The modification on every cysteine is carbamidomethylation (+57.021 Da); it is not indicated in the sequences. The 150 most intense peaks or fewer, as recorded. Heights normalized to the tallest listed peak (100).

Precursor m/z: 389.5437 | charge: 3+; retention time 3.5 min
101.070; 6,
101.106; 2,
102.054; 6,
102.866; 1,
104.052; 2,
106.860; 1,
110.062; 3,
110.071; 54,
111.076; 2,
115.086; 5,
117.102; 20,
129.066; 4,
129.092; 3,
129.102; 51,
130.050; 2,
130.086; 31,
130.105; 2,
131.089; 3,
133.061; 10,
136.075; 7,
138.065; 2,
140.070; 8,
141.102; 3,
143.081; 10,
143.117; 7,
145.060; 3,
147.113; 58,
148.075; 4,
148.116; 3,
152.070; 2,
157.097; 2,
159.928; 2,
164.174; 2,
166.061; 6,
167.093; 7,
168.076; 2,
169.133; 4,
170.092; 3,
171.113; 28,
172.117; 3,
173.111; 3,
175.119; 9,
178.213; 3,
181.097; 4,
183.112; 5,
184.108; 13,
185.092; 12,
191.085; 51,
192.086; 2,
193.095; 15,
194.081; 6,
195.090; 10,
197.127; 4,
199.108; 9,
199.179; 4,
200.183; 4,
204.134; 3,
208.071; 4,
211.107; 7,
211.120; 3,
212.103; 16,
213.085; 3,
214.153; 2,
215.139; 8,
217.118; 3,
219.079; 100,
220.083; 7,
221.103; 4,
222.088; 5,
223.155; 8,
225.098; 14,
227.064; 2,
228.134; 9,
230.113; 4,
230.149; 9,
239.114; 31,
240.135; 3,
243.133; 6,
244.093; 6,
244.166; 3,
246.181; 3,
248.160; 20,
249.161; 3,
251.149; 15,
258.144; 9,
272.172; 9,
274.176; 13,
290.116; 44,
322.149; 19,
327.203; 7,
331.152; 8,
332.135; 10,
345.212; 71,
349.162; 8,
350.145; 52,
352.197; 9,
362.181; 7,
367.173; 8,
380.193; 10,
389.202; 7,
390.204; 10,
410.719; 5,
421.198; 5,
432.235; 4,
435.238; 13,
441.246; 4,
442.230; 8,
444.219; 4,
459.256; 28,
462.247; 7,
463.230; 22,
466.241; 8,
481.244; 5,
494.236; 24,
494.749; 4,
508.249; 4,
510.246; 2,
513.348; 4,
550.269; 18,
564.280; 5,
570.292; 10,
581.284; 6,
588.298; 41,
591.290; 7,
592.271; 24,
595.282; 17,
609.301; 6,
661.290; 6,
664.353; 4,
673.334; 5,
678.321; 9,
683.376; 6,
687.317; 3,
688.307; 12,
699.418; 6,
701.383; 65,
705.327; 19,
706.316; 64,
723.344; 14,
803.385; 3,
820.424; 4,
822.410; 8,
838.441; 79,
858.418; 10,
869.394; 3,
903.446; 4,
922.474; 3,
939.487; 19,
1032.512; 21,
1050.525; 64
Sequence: VQTHLENPTK, near certain
Elemental formula: C50H83N15O17 | Calculated mass: 1165.6091 Da | Error: +0.1 ppm | Explained intensity: 42% | Backbone bonds with an ion: 8 of 9 | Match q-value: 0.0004 | Neutral mass: 1165.609 Da | Order taken from the database: V1-Q2
Fragment annotation: [(101.070, "Imm-Q"), (101.106, "Imm-K"), (102.054, "Imm-E"), (110.071, "Imm-H"), (111.076, "Imm-H M+1"), (129.102, "y1-H2O"), (130.086, "y1-NH3"), (130.105, "y1-H2O M+1"), (131.089, "y1-NH3 M+1"), (147.113, "y1"), (148.116, "y1 M+1"), (173.111, "y3++"), (211.107, "b2-NH3"), (228.134, "b2"), (230.149, "y2-H2O"), (248.160, "y2"), (249.161, "y2 M+1"), (327.203, "y3-H2O"), (345.212, "y3"), (349.162, "internal QTH-H2O"), (352.197, "internal THL"), (362.181, "internal HLE-H2O"), (367.173, "internal QTH"), (380.193, "internal HLE"), (410.719, "y7-H2O++"), (441.246, "y4-H2O"), (442.230, "y4-NH3"), (459.256, "y4"), (466.241, "b4"), (481.244, "internal THLE"), (494.236, "internal HLEN"), (570.292, "y5-H2O"), (588.298, "y5"), (683.376, "y6-H2O"), (701.383, "y6"), (820.424, "y7-H2O"), (822.410, "b7"), (838.441, "y7"), (939.487, "y8"), (1050.525, "y9-NH3")]

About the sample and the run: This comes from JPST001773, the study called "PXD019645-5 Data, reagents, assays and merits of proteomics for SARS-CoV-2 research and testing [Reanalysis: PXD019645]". The enzyme used for digestion was trypsin. Spectra were acquired on Orbitrap Fusion Lumos.